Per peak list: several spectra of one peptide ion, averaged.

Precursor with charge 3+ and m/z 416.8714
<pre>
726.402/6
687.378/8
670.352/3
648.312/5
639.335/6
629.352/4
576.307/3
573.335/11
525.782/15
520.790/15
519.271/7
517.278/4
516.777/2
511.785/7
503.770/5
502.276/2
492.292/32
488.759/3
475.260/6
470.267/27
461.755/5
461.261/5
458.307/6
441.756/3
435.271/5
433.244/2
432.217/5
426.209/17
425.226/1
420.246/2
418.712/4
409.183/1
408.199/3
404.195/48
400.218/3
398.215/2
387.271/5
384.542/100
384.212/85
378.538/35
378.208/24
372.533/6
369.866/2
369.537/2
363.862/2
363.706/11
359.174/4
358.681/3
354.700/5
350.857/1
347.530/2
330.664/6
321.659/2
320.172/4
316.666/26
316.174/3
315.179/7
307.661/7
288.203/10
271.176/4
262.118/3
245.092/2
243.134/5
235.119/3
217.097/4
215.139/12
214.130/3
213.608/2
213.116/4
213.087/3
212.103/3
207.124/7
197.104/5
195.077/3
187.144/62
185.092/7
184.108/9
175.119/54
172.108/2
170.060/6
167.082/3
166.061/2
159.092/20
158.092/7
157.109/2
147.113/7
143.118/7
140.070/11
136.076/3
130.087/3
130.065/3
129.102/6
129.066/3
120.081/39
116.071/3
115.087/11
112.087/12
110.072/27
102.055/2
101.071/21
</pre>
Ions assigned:
175.119: y1
288.203: y2
435.271: y3
492.292: y4
629.352: y5
315.179: y5^2
726.402: y6
363.706: y6^2
441.756: y7^2
470.267: y8^2
157.109: y1-H2O
158.092: y1-NH3
271.176: y2-NH3
433.244: y7-NH3^2
461.755: y8-NH3^2
511.785: y9-H3PO4^2
212.103: b2-H3PO4
425.226: b4-H3PO4
213.116: b4-H3PO4^2
358.681: b7-H3PO4^2
432.217: b8-H3PO4^2
488.759: b9-H3PO4^2
101.071: a1
384.212: precursor-H3PO4^3
110.072: imm. H
112.087: imm. R-NH3
120.081: imm. F
384.542: precursor-H3PO4^3 isotope
Proposed peptides:
#1 QT(+79.97)GRPHGFLR (99%)
Elemental formula: C51H82N19O16P; Theoretical neutral mass: 1247.5925 Da; Intensity explained: 47%; Bond coverage: 8 of 9

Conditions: The sample under study is from Escherichia coli. Fragmentation type: HCD.